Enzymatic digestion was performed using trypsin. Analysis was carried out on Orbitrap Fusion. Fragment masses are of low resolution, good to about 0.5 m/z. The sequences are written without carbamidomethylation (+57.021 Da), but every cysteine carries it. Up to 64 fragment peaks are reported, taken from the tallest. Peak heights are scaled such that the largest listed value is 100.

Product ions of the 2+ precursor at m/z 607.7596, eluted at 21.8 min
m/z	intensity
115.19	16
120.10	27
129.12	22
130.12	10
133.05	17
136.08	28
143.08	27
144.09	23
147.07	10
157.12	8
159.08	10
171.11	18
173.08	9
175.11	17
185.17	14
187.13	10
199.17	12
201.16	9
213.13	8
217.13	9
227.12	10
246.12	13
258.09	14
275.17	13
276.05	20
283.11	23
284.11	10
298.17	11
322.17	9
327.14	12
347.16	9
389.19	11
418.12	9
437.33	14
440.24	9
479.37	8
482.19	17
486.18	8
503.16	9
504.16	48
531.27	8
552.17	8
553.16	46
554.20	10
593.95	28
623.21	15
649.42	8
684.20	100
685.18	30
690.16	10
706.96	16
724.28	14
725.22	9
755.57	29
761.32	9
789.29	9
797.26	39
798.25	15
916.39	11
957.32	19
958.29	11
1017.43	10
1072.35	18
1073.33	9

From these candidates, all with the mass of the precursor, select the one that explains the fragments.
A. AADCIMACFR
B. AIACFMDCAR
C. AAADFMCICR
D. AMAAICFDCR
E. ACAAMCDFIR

A, AADCIMACFR.

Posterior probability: 99%
Annotated peaks: 120.10 is imm F, 143.08 is b2, 157.12 is y1-H2O, 175.11 is y1, 258.09 is b3, 322.17 is y2, 418.12 is b4, 479.37 is y7(2+), 482.19 is y3, 503.16 is a5, 531.27 is b5, 553.16 is y4, 554.20 is y4 isotope, 684.20 is y5, 685.18 is y5 isotope, 797.26 is y6, 798.25 is y6 isotope, 957.32 is y7, 958.29 is y7 isotope, 1072.35 is y8, 1073.33 is y8 isotope